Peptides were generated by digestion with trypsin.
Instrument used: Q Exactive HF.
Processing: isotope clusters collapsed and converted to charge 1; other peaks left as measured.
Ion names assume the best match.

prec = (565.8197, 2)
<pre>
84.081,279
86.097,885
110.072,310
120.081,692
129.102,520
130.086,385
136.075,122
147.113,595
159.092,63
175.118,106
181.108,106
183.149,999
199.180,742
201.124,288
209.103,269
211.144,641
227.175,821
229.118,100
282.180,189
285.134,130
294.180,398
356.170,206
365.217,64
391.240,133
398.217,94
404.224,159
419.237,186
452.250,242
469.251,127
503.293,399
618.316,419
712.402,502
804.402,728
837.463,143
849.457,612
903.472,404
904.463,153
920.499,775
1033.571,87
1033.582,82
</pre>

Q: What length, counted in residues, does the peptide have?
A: It contains 10 residues.

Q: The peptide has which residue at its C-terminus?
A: Lysine, K.

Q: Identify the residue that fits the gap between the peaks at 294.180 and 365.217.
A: The interval measures 71.037 and matches alanine (A), residue mass 71.037.

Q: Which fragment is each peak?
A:
147.11 → y1 +K
294.18 → y2 +F
365.22 → y3 +A
452.25 → y4 +S
712.40 → y6 +FI
849.46 → y7 +H
920.50 → y8 +A
1033.58 → y9 +L
211.14 → b2 +PL
282.18 → b3 +A
419.24 → b4 +H
837.46 → b8
129.10 → y1-H2O
130.09 → y1-NH3
903.47 → y8-NH3
183.15 → a2
181.11 → int. AH-CO
201.12 → int. IS
209.10 → int. AH
285.13 → int. HF
356.17 → int. AHF
398.22 → int. HFI
469.25 → int. LAHF
84.08 → imm K-NH3
86.10 → imm L/I
110.07 → imm H
120.08 → imm F

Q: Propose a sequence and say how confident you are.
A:
1) PLAHFISAFK [99%]